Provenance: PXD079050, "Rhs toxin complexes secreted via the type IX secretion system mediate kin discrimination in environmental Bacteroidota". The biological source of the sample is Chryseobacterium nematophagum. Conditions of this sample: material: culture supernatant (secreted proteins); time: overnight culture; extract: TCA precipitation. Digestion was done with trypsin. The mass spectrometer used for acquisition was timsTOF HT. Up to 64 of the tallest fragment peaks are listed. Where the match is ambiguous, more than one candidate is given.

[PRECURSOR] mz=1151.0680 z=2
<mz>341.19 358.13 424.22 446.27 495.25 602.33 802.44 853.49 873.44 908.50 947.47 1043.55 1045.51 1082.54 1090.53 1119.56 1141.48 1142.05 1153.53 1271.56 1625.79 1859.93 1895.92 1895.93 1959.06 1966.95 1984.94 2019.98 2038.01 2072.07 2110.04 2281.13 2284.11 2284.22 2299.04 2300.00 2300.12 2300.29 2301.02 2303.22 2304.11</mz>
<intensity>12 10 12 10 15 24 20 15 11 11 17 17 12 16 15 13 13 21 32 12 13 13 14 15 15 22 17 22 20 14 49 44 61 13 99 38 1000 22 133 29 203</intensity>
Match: GFLGVQSLDLSDEMQVSAYNK
Match confidence: highly likely, 90%
Calculated monoisotopic mass: 2300.0995 Da | Intensity explained: 5% | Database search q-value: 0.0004 | Precursor neutral mass: 2300.121 Da | Order not fixed by the main ion series: G1-Q6, S7-L8, D9-L10, S11-S17, Y19-K21
Peak labels:
b6: 602.33
precursor-18^2: 1142.05
b8: 802.44
y4: 495.25
y3: 424.22
y11: 1271.56